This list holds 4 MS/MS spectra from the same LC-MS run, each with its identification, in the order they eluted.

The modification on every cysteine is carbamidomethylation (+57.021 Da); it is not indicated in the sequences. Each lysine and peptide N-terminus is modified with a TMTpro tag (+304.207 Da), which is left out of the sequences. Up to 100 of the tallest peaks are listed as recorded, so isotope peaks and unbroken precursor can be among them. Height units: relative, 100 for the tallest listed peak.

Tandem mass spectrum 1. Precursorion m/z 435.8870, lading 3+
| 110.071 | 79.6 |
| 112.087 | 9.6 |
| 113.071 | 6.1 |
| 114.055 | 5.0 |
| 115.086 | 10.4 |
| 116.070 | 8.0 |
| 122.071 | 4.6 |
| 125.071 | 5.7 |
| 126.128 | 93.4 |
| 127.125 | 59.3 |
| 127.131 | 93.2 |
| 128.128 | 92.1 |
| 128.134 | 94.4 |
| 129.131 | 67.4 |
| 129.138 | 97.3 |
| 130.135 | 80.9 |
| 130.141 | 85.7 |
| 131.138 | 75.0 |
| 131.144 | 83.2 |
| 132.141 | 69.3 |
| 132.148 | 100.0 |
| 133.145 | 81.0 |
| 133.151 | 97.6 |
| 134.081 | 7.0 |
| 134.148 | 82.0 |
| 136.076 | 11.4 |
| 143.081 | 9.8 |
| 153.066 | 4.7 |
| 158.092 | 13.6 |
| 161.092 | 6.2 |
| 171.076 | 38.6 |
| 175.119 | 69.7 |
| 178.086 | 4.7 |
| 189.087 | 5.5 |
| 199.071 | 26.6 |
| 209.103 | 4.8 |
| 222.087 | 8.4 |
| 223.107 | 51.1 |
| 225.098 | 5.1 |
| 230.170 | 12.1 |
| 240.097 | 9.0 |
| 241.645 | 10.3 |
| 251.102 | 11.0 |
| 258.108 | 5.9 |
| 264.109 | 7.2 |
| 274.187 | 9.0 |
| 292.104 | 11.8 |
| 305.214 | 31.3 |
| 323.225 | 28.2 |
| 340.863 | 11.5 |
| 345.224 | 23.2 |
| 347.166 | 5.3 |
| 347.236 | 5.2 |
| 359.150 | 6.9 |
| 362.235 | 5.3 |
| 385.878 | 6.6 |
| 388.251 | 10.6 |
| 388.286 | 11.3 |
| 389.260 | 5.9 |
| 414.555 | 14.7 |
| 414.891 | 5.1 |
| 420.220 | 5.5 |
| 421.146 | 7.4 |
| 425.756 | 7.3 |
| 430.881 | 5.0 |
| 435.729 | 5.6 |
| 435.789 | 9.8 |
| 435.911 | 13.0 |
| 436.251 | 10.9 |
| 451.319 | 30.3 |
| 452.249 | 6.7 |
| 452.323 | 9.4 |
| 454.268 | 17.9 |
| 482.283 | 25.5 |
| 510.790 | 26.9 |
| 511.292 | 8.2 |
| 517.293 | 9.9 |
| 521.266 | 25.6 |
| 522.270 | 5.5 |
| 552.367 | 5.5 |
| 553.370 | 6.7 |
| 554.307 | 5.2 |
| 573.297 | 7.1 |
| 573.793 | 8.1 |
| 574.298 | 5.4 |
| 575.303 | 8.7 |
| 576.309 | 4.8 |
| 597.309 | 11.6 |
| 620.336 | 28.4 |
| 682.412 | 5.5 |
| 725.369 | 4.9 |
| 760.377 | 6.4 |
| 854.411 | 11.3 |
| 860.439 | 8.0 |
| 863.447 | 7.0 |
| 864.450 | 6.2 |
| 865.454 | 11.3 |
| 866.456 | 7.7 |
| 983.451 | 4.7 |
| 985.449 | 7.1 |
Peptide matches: {"M(ox)EQDHAVR": "99%"}
Fragment annotation: immonium H 110.07, immonium R-NH3 112.09, reporter ion 126.13, reporter ion 127.13, reporter ion 127.13, reporter ion 128.13, reporter ion 128.13, reporter ion 129.13, reporter ion 129.14, reporter ion 130.14, reporter ion 130.14, reporter ion 131.14, reporter ion 131.14, reporter ion 132.14, reporter ion 132.15, reporter ion 133.15, reporter ion 133.15, reporter ion 134.15, y1-NH3 158.09, y1 175.12, y4(2+) 241.65, y2 274.19, whole tag 305.21, y3 345.22, prec-CH4SO(3+) 414.56, prec-CH4SO(3+) 13C 414.89, b1 452.25, y4 482.28, b2-CH4SO 517.29, y5 597.31, y6 725.37, b4-CH4SO 760.38, y7 854.41

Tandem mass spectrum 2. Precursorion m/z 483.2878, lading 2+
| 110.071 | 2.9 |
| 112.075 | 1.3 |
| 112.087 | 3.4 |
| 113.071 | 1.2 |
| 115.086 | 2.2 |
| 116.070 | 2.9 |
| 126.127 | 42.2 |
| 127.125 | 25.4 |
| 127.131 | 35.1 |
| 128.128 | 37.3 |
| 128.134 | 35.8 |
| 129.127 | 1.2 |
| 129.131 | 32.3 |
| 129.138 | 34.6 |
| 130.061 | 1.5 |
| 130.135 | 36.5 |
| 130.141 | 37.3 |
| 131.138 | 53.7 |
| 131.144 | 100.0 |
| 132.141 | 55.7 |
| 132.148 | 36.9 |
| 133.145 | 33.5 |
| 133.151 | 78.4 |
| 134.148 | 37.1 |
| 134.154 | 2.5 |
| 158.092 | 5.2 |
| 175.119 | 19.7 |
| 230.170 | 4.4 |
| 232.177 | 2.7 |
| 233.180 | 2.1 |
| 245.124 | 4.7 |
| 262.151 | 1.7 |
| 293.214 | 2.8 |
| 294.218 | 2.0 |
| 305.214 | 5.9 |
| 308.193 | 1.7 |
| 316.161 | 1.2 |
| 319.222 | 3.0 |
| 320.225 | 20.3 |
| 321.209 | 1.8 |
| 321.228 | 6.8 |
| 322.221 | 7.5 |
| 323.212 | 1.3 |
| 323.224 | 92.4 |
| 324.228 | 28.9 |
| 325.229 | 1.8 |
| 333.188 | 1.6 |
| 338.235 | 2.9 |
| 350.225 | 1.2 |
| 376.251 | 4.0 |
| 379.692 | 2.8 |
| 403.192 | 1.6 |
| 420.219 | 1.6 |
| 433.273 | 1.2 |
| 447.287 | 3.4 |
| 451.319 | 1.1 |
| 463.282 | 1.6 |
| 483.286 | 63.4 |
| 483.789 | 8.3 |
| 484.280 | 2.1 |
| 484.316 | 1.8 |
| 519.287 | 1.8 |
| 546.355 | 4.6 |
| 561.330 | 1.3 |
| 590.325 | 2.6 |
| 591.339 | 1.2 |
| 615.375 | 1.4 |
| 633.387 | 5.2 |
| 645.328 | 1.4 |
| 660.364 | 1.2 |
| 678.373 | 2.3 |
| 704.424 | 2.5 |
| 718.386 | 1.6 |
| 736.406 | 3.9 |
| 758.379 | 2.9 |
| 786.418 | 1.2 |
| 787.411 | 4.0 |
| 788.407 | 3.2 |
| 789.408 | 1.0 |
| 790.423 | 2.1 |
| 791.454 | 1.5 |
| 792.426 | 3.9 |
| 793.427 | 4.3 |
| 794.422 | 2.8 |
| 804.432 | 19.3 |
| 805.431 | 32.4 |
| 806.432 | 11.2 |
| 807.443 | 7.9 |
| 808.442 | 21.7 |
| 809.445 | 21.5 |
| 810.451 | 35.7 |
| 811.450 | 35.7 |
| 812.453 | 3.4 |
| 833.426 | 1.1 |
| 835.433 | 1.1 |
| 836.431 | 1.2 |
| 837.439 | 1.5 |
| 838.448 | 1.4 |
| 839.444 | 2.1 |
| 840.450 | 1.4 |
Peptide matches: {"AAVSASR": "99%"}
Fragment annotation: immonium R-NH3 112.09, reporter ion 126.13, reporter ion 127.13, reporter ion 127.13, reporter ion 128.13, reporter ion 128.13, reporter ion 129.13, reporter ion 129.13, reporter ion 129.14, reporter ion 130.14, reporter ion 130.14, reporter ion 131.14, reporter ion 131.14, reporter ion 132.14, reporter ion 132.15, reporter ion 133.15, reporter ion 133.15, reporter ion 134.15, reporter ion 134.15, y1-NH3 158.09, y1 175.12, y2-NH3 245.12, y2 262.15, whole tag 305.21, y3-NH3 316.16, y3 333.19, b1 376.25, y4-NH3 403.19, y4 420.22, b2 447.29, prec(2+) 483.29, prec(2+) 13C 483.79, y5 519.29, b3 546.36, y6 590.33, b4-H2O 615.38, b4 633.39, b5 704.42, b6 791.45

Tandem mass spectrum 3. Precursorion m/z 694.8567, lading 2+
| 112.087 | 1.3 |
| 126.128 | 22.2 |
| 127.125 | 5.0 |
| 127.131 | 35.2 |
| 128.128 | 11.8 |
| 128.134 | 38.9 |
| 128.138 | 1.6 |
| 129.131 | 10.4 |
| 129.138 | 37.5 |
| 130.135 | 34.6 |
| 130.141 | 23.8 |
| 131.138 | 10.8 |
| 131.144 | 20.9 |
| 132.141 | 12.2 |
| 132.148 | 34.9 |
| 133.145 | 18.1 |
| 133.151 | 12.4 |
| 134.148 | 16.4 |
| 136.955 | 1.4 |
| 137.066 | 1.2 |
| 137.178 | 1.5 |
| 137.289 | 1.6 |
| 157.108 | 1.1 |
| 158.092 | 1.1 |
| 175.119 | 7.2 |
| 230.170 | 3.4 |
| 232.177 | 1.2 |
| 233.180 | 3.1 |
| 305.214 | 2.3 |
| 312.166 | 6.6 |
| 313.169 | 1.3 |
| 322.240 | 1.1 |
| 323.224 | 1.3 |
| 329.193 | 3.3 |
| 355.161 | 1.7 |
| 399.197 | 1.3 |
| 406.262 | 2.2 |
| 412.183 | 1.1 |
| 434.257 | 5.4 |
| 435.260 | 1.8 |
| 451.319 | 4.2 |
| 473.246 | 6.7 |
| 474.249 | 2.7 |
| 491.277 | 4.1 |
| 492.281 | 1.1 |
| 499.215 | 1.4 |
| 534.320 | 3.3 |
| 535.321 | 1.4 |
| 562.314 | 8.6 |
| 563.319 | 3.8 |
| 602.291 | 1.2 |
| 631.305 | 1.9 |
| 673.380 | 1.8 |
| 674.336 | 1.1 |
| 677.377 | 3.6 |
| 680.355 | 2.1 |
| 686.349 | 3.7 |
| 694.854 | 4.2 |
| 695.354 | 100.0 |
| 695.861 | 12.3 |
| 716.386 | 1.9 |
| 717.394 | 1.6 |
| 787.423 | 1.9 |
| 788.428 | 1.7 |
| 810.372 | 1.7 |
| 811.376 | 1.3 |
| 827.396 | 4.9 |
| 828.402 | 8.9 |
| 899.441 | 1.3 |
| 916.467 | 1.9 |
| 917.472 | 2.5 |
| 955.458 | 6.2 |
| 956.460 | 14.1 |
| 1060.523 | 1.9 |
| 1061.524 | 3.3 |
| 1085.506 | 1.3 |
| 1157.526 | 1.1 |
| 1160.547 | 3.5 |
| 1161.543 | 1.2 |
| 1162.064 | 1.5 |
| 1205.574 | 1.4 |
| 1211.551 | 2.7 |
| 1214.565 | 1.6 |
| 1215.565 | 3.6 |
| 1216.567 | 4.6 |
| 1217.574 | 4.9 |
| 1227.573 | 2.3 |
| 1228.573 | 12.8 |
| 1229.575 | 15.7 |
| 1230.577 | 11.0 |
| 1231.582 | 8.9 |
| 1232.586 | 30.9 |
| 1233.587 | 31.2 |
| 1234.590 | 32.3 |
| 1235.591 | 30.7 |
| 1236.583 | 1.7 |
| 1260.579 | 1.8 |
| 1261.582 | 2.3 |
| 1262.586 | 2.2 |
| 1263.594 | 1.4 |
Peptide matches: {"EGAPGAEGSPGR": "99%"}
Fragment annotation: immonium R-NH3 112.09, reporter ion 126.13, reporter ion 127.13, reporter ion 127.13, reporter ion 128.13, reporter ion 128.13, reporter ion 128.14, reporter ion 129.13, reporter ion 129.14, reporter ion 130.14, reporter ion 130.14, reporter ion 131.14, reporter ion 131.14, reporter ion 132.14, reporter ion 132.15, reporter ion 133.15, reporter ion 133.15, reporter ion 134.15, y1-H2O 157.11, y1-NH3 158.09, y1 175.12, whole tag 305.21, y3-NH3 312.17, y3-NH3 13C 313.17, y3 329.19, internal PGAE 355.16, y4-NH3 399.20, a1 406.26, internal PGAEG 412.18, b1 434.26, b1 13C 435.26, y5 473.25, y5 13C 474.25, b2 491.28, b2 13C 492.28, internal PGAEGS 499.22, a3 534.32, a3 13C 535.32, b3 562.31, b3 13C 563.32, y6 602.29, prec-NH3(2+) 686.35, prec(2+) 694.85, b5 716.39, b5 13C 717.39, b6 787.42, b6 13C 788.43, y9-NH3 810.37, y9-NH3 13C 811.38, y9 827.40, b7 916.47, y11 955.46, b9 1060.52

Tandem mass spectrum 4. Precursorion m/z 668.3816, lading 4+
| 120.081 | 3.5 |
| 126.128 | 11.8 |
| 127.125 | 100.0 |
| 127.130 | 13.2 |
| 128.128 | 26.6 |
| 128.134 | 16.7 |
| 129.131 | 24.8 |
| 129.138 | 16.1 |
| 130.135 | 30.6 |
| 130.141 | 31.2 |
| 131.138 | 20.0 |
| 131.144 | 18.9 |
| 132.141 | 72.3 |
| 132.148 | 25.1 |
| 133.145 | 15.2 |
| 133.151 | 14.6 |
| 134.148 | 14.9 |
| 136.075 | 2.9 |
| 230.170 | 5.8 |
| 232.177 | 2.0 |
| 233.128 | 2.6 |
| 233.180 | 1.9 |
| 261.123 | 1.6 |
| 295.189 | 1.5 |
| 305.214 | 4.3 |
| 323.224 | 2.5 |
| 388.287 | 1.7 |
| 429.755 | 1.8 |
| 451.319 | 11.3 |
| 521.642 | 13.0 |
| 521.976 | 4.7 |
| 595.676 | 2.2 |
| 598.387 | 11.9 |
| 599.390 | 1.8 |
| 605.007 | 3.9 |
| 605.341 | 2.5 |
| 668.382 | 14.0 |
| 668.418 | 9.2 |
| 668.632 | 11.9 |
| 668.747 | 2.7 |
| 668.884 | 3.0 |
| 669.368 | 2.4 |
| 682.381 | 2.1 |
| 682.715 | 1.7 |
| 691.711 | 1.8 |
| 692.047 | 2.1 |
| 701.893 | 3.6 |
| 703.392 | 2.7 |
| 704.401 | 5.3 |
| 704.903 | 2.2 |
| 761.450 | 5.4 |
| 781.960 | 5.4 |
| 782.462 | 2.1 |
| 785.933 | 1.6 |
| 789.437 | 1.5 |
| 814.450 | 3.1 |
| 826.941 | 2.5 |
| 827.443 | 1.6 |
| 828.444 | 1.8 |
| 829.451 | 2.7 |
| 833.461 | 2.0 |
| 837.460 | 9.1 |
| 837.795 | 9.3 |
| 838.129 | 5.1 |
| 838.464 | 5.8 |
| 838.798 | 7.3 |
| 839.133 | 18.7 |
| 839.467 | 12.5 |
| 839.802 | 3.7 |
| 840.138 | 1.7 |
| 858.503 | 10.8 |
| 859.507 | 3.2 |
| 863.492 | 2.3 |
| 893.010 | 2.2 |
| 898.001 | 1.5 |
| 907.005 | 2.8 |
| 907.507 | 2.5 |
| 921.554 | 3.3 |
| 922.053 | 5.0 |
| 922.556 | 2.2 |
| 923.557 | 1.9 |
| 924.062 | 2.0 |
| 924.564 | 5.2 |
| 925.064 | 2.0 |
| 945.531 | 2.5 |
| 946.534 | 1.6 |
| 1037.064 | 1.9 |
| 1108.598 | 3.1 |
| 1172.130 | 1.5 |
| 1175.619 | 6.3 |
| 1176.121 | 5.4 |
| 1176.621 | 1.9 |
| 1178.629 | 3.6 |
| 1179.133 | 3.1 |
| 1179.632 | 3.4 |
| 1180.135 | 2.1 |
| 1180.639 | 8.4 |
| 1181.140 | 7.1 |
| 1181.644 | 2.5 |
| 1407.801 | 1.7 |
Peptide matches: {"QRPSEIKDYSPYFK": "99%"}
Fragment annotation: immonium F 120.08, reporter ion 126.13, reporter ion 127.13, reporter ion 127.13, reporter ion 128.13, reporter ion 128.13, reporter ion 129.13, reporter ion 129.14, reporter ion 130.14, reporter ion 130.14, reporter ion 131.14, reporter ion 131.14, reporter ion 132.14, reporter ion 132.15, reporter ion 133.15, reporter ion 133.15, reporter ion 134.15, immonium Y 136.08, b2(2+) 295.19, whole tag 305.21, y4(2+) 429.76, y1 451.32, b8(3+) 521.64, b8(3+) 13C 521.98, y2 598.39, y2 13C 599.39, b10(3+) 605.01, b10(3+) 13C 605.34, prec(4+) 668.38, prec(4+) 13C 668.63, prec(4+) 13C2 668.88, b12(3+) 691.71, b12(3+) 13C 692.05, y3 761.45, b8(2+) 781.96, b8(2+) 13C 782.46, y4 858.50, y4 13C 859.51, b9(2+) 863.49, b10-H2O(2+) 898.00, b10(2+) 907.01, b10(2+) 13C 907.51, y5 945.53, y5 13C 946.53, b12(2+) 1037.06, y6 1108.60

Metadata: Sample organism: Homo sapiens. The sample was digested using trypsin. Mass spectrometer: Orbitrap Exploris 480. Fragmentation method: HCD.